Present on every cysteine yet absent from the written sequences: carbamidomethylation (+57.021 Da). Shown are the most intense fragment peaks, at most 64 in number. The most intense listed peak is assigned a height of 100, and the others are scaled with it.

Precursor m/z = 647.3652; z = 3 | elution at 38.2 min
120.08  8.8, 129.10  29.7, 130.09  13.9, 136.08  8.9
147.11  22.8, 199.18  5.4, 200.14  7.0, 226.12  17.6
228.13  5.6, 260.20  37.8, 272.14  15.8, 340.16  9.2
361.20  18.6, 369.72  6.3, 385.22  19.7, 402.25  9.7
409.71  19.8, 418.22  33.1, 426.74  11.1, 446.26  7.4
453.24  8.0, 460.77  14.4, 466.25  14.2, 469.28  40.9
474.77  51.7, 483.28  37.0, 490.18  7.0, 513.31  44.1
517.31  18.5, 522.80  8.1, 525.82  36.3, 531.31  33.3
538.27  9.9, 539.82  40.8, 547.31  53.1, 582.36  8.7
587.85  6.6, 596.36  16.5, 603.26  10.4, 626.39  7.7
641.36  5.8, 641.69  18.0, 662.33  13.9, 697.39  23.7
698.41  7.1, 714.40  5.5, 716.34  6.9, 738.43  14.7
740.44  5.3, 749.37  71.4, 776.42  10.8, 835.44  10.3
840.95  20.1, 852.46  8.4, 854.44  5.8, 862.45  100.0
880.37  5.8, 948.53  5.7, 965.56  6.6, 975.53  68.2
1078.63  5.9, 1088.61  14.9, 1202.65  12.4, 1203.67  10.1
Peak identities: 147.11 is y1 +K, 260.20 is y2 +L, 446.26 is y4 +GE, 547.31 is y5 +T, 662.33 is y6 +D, 749.37 is y7 +S, 862.45 is y8 +I, 975.53 is y9 +L, 1088.61 is y10 +L, 1202.65 is y11 +N, 714.40 is y13++ +PQ, 272.14 is b2 +RD, 385.22 is b3 +L, 513.31 is b4 +K, 738.43 is b6 +PQ, 369.72 is b6++, 852.46 is b7 +N, 426.74 is b7++, 965.56 is b8 +L, 483.28 is b8++, 1078.63 is b9 +L, 539.82 is b9++, 596.36 is b10++ +I, 697.39 is b12++ +SD, 776.42 is b14++ +TG, 840.95 is b15++ +E, 129.10 is y1-H2O, 130.09 is y1-NH3, 361.20 is b6-NH3++, 835.44 is b7-NH3, 418.22 is b7-NH3++, 948.53 is b8-NH3, 474.77 is b8-NH3++, 531.31 is b9-NH3++, 587.85 is b10-NH3++, 641.36 is p-H2O+++, 641.69 is p-NH3+++, 200.14 is internal NL-CO, 226.12 is internal PQ, 228.13 is internal NL, 340.16 is internal PQN, 453.24 is internal PQNL
Ranked matches:
- RDLKPQNLLISDTGELK (confidence 99%)
Modified residues: none
Elemental formula: C84H146N24O28
Explained intensity: 78%
Cleavages seen: 14 of 16
From protein: Cyclin-dependent kinase 14 (CDK14, O94921)
Protein's organism: Homo sapiens
Precursor neutral mass: 1939.074 Da

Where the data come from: Biological source: Homo sapiens. Tandem mass spectra were obtained by HCD.